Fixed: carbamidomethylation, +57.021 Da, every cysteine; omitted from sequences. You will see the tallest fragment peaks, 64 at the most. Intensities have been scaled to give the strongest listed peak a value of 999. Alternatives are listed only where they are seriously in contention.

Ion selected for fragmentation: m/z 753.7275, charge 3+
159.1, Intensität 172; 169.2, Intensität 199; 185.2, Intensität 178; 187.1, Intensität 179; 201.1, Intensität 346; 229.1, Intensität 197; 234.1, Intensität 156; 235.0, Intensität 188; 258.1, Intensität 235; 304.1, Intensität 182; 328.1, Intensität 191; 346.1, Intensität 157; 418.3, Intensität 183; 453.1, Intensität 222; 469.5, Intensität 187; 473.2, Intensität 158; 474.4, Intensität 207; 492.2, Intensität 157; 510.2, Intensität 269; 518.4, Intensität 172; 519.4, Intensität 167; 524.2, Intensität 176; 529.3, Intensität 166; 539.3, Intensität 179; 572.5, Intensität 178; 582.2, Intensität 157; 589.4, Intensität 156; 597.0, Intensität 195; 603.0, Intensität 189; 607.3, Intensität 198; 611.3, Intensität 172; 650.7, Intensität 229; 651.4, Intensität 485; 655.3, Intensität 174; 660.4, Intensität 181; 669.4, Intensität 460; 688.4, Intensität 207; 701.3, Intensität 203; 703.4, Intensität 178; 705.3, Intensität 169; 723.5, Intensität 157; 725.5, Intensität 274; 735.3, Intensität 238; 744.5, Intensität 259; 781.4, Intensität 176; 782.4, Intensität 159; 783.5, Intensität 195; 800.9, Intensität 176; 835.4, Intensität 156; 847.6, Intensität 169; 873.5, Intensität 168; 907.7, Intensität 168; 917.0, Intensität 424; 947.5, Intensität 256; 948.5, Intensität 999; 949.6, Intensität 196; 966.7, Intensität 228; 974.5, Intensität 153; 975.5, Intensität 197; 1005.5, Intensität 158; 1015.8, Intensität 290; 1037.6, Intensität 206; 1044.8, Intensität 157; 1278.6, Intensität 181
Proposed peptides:
1) EVVVYLDDNQK(+8)PPVGEGLNR(+10) - 0.99
Modifications: a heavy SILAC label on K11 and a heavy SILAC label on R20
Chemical formula: C86[13C]12H157N21[15N]6O33
Monoisotopic mass: 2258.1662 Da
Backbone bonds with an ion: 10 of 19
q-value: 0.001
From protein: Nuclear pore complex protein Nup98-Nup96 (NUP98, P52948)
Species: Homo sapiens
Neutral mass: 2258.161 Da
Annotation:
159.1, Intensität 172 [unknown]; 169.2, Intensität 199 [unknown]; 185.2, Intensität 178 [y(1)]; 187.1, Intensität 179 [unknown]; 201.1, Intensität 346 [a(2)]; 229.1, Intensität 197 [b(2)]; 234.1, Intensität 156 [unknown]; 235.0, Intensität 188 [unknown]; 258.1, Intensität 235 [unknown]; 304.1, Intensität 182 [unknown]; 328.1, Intensität 191 [b(3)]; 346.1, Intensität 157 [unknown]; 418.3, Intensität 183 [unknown]; 453.1, Intensität 222 [unknown]; 469.5, Intensität 187 [y(4)]; 473.2, Intensität 158 [unknown]; 474.4, Intensität 207 [unknown]; 492.2, Intensität 157 [unknown]; 510.2, Intensität 269 [unknown]; 518.4, Intensität 172 [unknown]; 519.4, Intensität 167 [unknown]; 524.2, Intensität 176 [unknown]; 529.3, Intensität 166 [unknown]; 539.3, Intensität 179 [unknown]; 572.5, Intensität 178 [unknown]; 582.2, Intensität 157 [unknown]; 589.4, Intensität 156 [unknown]; 597.0, Intensität 195 [unknown]; 603.0, Intensität 189 [unknown]; 607.3, Intensität 198 [y(11)++]; 611.3, Intensität 172 [unknown]; 650.7, Intensität 229 [unknown]; 651.4, Intensität 485 [unknown]; 655.3, Intensität 174 [y(6)]; 660.4, Intensität 181 [unknown]; 669.4, Intensität 460 [unknown]; 688.4, Intensität 207 [unknown]; 701.3, Intensität 203 [unknown]; 703.4, Intensität 178 [b(6)]; 705.3, Intensität 169 [unknown]; 723.5, Intensität 157 [unknown]; 725.5, Intensität 274 [unknown]; 735.3, Intensität 238 [unknown]; 744.5, Intensität 259 [b(13)-H2O++]; 781.4, Intensität 176 [unknown]; 782.4, Intensität 159 [unknown]; 783.5, Intensität 195 [unknown]; 800.9, Intensität 176 [unknown]; 835.4, Intensität 156 [y(15)++]; 847.6, Intensität 169 [unknown]; 873.5, Intensität 168 [unknown]; 907.7, Intensität 168 [unknown]; 917.0, Intensität 424 [y(16)++]; 947.5, Intensität 256 [unknown]; 948.5, Intensität 999 [y(9)]; 949.6, Intensität 196 [y(9) isotope]; 966.7, Intensität 228 [y(17)++]; 974.5, Intensität 153 [unknown]; 975.5, Intensität 197 [unknown]; 1005.5, Intensität 158 [unknown]; 1015.8, Intensität 290 [unknown]; 1037.6, Intensität 206 [unknown]; 1044.8, Intensität 157 [unknown]; 1278.6, Intensität 181 [unknown]

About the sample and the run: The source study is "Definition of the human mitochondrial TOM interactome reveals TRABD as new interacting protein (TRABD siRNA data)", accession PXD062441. The sample analysed here came from Homo sapiens. Experimental condition: strain: HEK293 Flp-In T-REx; material: whole cell lysate; medium: SILAC DMEM high glucose with 10% dialyzed FBS; time: 72 h after siRNA transfection; silac mix: TRABD siRNA versus non-targeting siRNA. Digested with trypsin. Fragmentation: HCD; instrument: Orbitrap Ascend. The fragment scans are low resolution (about ±0.5 m/z).